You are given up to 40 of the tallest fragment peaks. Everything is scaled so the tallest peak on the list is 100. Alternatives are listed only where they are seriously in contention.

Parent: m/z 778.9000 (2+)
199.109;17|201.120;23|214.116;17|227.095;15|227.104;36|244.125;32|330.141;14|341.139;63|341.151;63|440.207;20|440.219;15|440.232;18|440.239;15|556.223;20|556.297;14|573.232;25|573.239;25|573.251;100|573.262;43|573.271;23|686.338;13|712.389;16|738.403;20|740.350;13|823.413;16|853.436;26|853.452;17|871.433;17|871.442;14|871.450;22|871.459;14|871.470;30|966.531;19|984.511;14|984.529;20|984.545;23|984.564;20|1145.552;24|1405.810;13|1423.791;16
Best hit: ILSNQTVDIPENVD
Confidence: very likely, 90%
PTMs: none; Chemical formula: C66H109N17O26; Precursor error: +8.0 ppm; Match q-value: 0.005; Protein's organism: Homo sapiens; Measured neutral mass: 1555.785 Da; Stretches of unproven order: I1-Q5, T6-D8, P10-D14
Identified fragments: 573.25 = y5 | 341.15 = PEN internal | 853.44 = b8-H2O | 871.45 = b8 | 738.40 = b7-H2O | 556.22 = y5-NH3 | 984.53 = b9 | 966.53 = b9-H2O | 440.22 = PENV internal | 330.14 = y3-NH3 | 556.30 = b5 | 686.34 = y6

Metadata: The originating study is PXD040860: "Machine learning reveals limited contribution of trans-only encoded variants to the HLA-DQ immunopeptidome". This one is from Homo sapiens. Recorded for this sample: run type: fraction series; strain: IHW09060; material: HLA-homozygous B lymphoblastoid cells; medium: RPMI with 15% fetal bovine serum and sodium pyruvate; extract: HLA-DQ-bound peptides (SPVL3 antibody affinity eluate); fraction: RP-HPLC fraction 20. The peptides were not produced by a protease digestion step. The instrument in this experiment was TripleTOF 5600.